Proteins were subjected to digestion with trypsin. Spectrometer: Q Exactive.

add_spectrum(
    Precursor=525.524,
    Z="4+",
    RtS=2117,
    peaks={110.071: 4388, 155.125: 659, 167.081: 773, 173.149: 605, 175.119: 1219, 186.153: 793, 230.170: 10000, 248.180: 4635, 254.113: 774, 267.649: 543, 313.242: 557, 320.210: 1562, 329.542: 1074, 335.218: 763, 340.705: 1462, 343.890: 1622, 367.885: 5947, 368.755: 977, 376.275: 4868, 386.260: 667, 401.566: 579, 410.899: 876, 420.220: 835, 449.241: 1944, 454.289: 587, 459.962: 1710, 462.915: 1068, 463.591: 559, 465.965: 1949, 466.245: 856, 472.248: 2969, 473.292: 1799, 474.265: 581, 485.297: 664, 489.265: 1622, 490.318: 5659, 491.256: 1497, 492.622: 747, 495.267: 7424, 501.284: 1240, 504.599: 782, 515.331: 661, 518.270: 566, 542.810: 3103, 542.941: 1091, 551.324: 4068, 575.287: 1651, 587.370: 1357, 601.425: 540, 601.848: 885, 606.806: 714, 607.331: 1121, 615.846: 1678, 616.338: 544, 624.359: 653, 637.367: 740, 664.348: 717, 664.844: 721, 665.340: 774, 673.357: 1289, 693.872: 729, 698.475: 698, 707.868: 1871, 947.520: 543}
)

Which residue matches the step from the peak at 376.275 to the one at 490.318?
They sit 114.043 apart, and that matches asparagine (N) (residue mass 114.043).

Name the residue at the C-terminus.
That is lysine (K).

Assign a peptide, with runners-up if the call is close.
{"(+229.16)-K(+229.16)RNEDEDS(+79.97)PNK(+229.16)": "99%"}

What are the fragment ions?
230.170 cleaved tag, 367.885 b5+++, 490.318 y2+, 376.275 y1+, 551.324 b5++, 542.810 b5-NH3++, 449.241 b7+++, 707.868 b8-H3PO4++, 473.292 y2-NH3+, 615.846 b6++, 587.370 y3+, 673.357 b7++, 607.331 b6-NH3++, 329.542 b4+++, 410.899 b6+++, 665.340 b7-NH3++ iso1, 664.844 b7-NH3++, 664.348 b7-H2O++, 485.297 b4-NH3++

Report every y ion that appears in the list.
y1, y2 and y3.

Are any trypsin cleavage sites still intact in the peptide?
It contains 2, located after K1 and R2.

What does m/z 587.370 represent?
Peak m/z 587.370 -> y3+: the last 3 residues (PNK), charge 1+.

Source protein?
Large ribosomal subunit protein eL31 (RPL31, P62899), residues 91 to 101.